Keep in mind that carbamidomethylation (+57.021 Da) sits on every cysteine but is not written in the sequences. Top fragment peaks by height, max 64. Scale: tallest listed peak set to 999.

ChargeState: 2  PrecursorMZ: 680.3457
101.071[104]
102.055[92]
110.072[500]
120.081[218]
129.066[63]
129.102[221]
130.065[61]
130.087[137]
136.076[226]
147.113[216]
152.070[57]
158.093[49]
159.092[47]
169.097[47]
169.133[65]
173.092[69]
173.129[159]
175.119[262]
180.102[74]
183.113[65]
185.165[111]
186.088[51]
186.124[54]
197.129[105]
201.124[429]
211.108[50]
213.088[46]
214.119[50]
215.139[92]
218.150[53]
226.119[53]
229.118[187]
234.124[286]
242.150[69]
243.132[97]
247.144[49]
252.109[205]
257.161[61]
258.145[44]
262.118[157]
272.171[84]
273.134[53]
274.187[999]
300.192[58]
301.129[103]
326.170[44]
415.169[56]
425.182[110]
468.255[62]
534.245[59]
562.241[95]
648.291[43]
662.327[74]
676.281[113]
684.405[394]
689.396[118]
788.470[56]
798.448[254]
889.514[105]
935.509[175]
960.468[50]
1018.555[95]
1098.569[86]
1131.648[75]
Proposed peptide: NFYHNPVVDVR 0.99
PTMs: none; Elemental formula: C62H90N18O17; Calculated mass: 1358.6731 Da; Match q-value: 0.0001; Protein's organism: Caenorhabditis elegans; Neutral mass: 1358.677 Da
Marked peaks: 110.072 [imm H] | 120.081 [imm F] | 136.076 [imm Y] | 158.093 [y1-NH3] | 169.133 [PV-CO internal] | 175.119 [y1] | 197.129 [PV internal] | 234.124 [a2] | 252.109 [HN internal] | 257.161 [y2-NH3] | 262.118 [b2] | 273.134 [YH-CO internal] | 274.187 [y2] | 301.129 [YH internal] | 415.169 [YHN internal] | 425.182 [b3] | 468.255 [y8++] | 534.245 [a4] | 562.241 [b4] | 648.291 [a5] | 676.281 [b5] | 684.405 [y6] | 798.448 [y7] | 935.509 [y8] | 1098.569 [y9]

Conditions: Species in the dataset: Caenorhabditis elegans and Homo sapiens. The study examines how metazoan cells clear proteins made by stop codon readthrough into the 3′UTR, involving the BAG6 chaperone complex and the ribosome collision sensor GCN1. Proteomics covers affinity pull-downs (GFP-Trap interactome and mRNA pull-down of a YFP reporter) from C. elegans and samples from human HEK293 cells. Digestion: trypsin. Instrument: Q Exactive HF; fragmentation: HCD.